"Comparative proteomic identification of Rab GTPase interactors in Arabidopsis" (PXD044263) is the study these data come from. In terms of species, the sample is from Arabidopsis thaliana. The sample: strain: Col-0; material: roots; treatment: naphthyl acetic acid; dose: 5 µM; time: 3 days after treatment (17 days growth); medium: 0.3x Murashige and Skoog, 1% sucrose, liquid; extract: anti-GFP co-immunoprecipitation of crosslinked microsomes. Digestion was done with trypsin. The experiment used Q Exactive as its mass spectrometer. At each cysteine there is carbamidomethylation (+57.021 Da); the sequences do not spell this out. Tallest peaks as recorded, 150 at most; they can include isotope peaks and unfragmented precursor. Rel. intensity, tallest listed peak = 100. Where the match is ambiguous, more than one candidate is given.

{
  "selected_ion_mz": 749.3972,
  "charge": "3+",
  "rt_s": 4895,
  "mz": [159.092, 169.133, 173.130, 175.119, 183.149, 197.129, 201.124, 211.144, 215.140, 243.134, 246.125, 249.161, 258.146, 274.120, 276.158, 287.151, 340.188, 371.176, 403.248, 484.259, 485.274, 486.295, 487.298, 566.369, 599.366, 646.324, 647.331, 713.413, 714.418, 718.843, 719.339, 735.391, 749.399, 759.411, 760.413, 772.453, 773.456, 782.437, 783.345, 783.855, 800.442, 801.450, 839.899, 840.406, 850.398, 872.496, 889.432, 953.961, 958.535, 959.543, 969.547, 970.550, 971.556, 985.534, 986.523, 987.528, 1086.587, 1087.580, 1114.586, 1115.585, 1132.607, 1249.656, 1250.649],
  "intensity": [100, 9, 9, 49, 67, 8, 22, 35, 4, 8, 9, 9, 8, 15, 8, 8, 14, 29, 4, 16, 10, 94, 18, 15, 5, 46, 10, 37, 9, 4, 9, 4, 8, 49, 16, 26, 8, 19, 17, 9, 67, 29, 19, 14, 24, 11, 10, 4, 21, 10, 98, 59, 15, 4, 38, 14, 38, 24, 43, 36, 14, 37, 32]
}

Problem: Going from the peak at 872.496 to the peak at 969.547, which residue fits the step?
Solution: The two peaks differ by 97.051; this matches proline (P), residue mass 97.053.

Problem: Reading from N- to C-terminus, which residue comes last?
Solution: Lysine, K.

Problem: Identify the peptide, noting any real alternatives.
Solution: FRVPVNSWQYPIICPIEK - 99%

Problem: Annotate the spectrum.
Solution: immonium W = 159.092; int VP-CO = 169.133; int PI-CO = 183.149; int VP = 197.129; int PI = 211.144; int IE-CO = 215.140; int IE = 243.134; int SW-CO = 246.125; y2-H2O = 258.146; int SW = 274.120; y2 = 276.158; b2-NH3 = 287.151; int PIE = 340.188; int ICP = 371.176; b3 = 403.248; int PIIC = 484.259; y8 2+ = 485.274; y4 = 486.295; y4 isotope = 487.298; b5 = 599.366; y5 = 646.324; y5 isotope = 647.331; b6 = 713.413; b6 isotope = 714.418; b12-H2O 2+ = 735.391; precursor 3+ = 749.399; y6 = 759.411; y6 isotope = 760.413; a7 = 772.453; a7 isotope = 773.456; b7-H2O = 782.437; b7 = 800.442; b7 isotope = 801.450; y7 = 872.496; a8 = 958.535; a8 isotope = 959.543; y8 = 969.547; y8 isotope = 970.550; y8 2nd isotope = 971.556; b8 = 986.523; b8 isotope = 987.528; a9 = 1086.587; b9 = 1114.586; b9 isotope = 1115.585; y9 = 1132.607

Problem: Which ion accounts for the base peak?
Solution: m/z 159.092 = immonium W; the immonium ion of tryptophan.

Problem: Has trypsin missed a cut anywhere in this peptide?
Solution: 1, after R2.

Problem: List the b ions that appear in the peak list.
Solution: b3, b5, b6, b7, b8 and b9.